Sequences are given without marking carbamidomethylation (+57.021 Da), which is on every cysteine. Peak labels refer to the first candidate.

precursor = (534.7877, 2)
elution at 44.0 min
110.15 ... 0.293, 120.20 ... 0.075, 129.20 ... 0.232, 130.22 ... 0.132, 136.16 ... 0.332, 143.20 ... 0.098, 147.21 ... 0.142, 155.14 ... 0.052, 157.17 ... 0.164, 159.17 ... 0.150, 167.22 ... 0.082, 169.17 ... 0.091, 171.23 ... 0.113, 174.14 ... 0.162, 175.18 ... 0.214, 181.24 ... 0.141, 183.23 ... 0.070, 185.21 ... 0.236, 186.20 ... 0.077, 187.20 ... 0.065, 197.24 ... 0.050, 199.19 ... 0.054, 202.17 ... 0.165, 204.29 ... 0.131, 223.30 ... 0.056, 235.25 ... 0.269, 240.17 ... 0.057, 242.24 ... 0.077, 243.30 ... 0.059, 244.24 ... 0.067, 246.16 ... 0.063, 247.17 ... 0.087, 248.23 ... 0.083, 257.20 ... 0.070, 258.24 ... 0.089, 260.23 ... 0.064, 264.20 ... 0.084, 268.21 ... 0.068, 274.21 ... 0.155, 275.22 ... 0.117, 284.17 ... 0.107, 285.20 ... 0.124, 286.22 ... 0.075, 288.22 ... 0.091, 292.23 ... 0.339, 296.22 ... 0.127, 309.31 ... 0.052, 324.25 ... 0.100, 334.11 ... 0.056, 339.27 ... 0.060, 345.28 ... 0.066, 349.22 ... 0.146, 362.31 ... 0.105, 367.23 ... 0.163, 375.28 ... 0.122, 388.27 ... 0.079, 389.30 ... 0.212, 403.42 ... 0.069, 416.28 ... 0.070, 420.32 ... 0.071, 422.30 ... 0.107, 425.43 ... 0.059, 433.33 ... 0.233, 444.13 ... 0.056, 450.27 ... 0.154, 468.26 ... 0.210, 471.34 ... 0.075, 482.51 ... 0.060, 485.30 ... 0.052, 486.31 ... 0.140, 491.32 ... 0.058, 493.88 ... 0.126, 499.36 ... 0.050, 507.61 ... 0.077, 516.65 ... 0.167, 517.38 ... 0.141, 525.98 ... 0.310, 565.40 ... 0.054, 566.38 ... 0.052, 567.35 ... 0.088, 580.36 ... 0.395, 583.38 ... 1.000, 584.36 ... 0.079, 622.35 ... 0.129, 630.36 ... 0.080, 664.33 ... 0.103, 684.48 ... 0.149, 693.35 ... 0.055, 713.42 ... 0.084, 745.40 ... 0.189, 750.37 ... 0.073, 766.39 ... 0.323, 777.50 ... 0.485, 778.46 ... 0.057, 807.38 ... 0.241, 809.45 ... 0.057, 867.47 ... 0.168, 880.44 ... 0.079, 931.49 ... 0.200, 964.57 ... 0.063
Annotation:
ion	m/z
a(2)	155.14
y(1)-18	157.17
y(1)	175.18
b(2)	183.23
b(3)	284.17
y(2)	288.22
y(5)^2	292.23
b(4)-18	367.23
y(3)	389.30
b(5)-18 or y(4)-18	468.26
y(4) or b(5)	486.31
p-18^2	525.98
y(5)	583.38
y(5) M+1	584.36
y(6)	684.48
Candidate sequences:
1. [Gln->pyro-Glu]-QATTTPPTLR [confident, 99%]
Elemental formula: C46H77N13O16
Explained intensity: 25%
Stretches of unproven order: Q1-A2

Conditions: This sample is of Salmonella phage SPN3US origin. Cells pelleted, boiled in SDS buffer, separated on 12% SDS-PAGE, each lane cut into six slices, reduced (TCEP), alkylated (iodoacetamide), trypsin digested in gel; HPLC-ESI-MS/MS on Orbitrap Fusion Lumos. Sample conditions: material: cells; medium: M9CA medium with glucose. Proteins were cut into peptides with trypsin. Tandem mass spectra were obtained on Orbitrap Fusion Lumos. Expect fragment mass errors of up to 0.5 m/z.